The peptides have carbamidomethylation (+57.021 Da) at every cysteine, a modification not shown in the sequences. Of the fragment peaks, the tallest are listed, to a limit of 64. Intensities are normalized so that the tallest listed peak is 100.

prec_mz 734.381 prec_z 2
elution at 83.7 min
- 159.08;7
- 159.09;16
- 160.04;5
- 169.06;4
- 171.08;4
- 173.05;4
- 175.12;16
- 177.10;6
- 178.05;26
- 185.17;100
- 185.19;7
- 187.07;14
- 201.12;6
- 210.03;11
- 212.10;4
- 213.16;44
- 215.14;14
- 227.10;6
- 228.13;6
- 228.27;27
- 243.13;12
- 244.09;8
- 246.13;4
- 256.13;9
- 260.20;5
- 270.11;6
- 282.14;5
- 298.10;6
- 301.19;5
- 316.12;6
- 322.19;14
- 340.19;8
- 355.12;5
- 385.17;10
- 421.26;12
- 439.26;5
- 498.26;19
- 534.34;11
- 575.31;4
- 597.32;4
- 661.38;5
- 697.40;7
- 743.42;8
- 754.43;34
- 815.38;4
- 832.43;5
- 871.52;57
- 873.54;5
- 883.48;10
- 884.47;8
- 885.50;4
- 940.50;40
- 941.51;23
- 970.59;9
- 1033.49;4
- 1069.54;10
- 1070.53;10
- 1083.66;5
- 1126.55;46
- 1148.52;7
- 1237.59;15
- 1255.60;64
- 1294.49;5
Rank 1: VIEGEGEGYLVFR
Est. probability: 0.99
Monoisotopic mass: 1466.7405 Da
Matched intensity: 57%
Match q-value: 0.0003
Measured neutral mass: 1466.747 Da
Residues the ladder does not order: V1-I2
Assignments: {"int EG-CO": 159.08, "int EG-H2O": 169.06, "y1": 175.12, "a2": 185.17, "int EG": 187.07, "b2": 213.16, "int IE-CO": 215.14, "int IE": 243.13, "int GEG": 244.09, "int EGE-H2O": 298.10, "int EGE": 316.12, "y2": 322.19, "y3": 421.26, "y4": 534.34, "y5": 697.40, "y6": 754.43, "y7": 883.48, "y8": 940.50, "y9": 1069.54, "y10": 1126.55, "y11-H2O": 1237.59, "y11": 1255.60}

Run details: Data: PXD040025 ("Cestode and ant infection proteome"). The biological material was derived from Temnothorax nylanderi. Haemolymph in ammonium bicarbonate, reduced (DTT), alkylated (iodoacetamide), LysC/trypsin digested, C18 StageTip; nanoLC 50 cm C18, 90 min gradient, Orbitrap Exploris 480 Top20 DDA with HCD. Digestion of the proteins employed trypsin. MS/MS fragmentation: HCD.